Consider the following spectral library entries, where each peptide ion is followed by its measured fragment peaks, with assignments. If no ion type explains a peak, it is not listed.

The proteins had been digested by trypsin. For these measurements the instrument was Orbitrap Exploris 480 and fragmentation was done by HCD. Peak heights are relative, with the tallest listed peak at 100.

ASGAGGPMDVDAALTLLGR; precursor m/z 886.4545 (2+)
216.097 27 b3+
232.141 30 y2+
559.363 45 y5+
686.376 44 y13++
743.482 39 y7+
814.512 47 y8+
877.957 50 precursor-NH3++
929.546 94 y9+
1028.617 55 y10+
1143.632 100 y11+
1371.722 73 y13+
Conf.: highly likely, 90%

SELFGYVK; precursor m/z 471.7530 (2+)
102.056 6 immonium E
120.082 17 immonium F
129.103 25 y1-H2O+
130.087 9 y1-NH3+
136.076 12 immonium Y
147.114 18 y1+
189.088 100 a2+
199.073 4 b2-H2O+
217.083 88 b2+
221.094 6 int(GY)
228.173 3 y2-H2O+
233.167 9 int(LF-CO)
246.182 20 y2+
261.162 8 int(LF)
307.173 4 y5++
318.184 12 int(LFG)
320.163 4 int(GYV)
330.169 10 b3+
368.162 19 int(FGY)
409.247 6 y3+
462.752 3 precursor-H2O++
466.268 40 y4+
481.246 9 int(LFGY)
613.338 77 y5+
726.422 95 y6+
855.465 5 y7+
Conf.: almost certain, 99%

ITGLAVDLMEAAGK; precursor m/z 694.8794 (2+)
129.104 100 y1-H2O+
147.115 22 y1+
187.146 35 a2+
197.131 38 b2-H2O+
215.141 70 b2+
254.152 50 b3-H2O+
272.164 60 b3+
719.375 31 y7+
834.409 49 y8+
933.482 63 y9+
1004.517 59 y10+
1005.517 71 y10+ M+1
1174.630 45 y12+
Conf.: almost certain, 99%

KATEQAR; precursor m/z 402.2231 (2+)
101.108 5 a1+
158.093 2 y1-NH3+
175.120 7 y1+
182.131 3 b2-H2O+
183.114 5 b2-NH3+
200.141 5 b2+
357.191 1 y3-NH3+
374.218 8 y3+
393.219 10 precursor-H2O++
393.712 29 precursor-NH3++
430.192 1 int(ATEQ)
503.260 11 y4+
586.295 3 y5-H2O+
604.308 68 y5+
657.332 7 y6-H2O+
658.325 3 y6-NH3+
675.345 100 y6+
Conf.: almost certain, 99%